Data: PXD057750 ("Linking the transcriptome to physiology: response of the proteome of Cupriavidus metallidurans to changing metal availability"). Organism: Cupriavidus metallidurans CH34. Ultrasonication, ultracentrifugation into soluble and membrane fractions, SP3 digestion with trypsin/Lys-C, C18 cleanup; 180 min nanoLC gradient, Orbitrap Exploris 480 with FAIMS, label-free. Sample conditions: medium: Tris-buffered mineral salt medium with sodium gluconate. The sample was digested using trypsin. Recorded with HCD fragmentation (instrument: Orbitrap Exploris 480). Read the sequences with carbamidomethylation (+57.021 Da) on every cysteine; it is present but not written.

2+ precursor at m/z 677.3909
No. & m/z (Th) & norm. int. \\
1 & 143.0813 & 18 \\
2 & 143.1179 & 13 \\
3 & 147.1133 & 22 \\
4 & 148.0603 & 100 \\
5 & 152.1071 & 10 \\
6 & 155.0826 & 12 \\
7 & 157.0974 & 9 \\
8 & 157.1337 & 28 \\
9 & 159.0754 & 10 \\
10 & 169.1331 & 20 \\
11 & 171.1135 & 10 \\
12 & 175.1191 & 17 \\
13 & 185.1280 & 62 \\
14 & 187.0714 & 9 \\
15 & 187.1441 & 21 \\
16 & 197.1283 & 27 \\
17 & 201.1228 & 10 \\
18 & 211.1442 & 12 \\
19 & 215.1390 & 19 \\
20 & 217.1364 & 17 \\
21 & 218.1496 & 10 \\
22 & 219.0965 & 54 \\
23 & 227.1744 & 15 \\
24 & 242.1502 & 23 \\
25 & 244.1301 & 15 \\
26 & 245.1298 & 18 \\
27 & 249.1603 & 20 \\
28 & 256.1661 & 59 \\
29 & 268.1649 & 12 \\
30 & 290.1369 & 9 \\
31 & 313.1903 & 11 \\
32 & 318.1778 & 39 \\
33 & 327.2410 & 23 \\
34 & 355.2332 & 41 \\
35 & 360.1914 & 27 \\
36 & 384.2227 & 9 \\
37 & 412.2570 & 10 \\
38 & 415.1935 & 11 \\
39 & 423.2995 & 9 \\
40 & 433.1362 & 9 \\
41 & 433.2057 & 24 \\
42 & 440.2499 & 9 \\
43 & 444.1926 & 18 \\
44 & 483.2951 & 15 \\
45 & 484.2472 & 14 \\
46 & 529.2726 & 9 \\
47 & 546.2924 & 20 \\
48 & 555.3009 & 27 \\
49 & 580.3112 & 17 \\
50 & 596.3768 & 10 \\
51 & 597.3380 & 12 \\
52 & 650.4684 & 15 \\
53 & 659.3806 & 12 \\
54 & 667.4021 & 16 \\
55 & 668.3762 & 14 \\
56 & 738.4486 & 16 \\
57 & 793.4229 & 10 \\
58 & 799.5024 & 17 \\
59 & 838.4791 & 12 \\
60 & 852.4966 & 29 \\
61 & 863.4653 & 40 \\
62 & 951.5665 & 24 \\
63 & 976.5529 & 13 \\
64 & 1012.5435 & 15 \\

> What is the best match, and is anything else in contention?
IAAVIGAAANVIAAE
ID confidence: secure, 99%

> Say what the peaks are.
y1 at 148.06 | b2 at 185.13 | b3 at 256.17 | y2 at 219.10 | b4 at 355.23 | b10 at 852.50 | a2 at 157.13 | b11 at 951.57 | int AAV at 242.15 | a4 at 327.24 | b8 at 667.40 | b9 at 738.45 | precursor-18^2+ at 668.38 | b7 at 596.38 | y3 at 290.14

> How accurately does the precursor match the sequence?
The m/z calculates to 677.3905, so the error is +0.7 ppm.

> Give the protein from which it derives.
Alkyl hydroperoxide reductase AhpD (ahpD, Q1LLZ6), residues 159 to 173.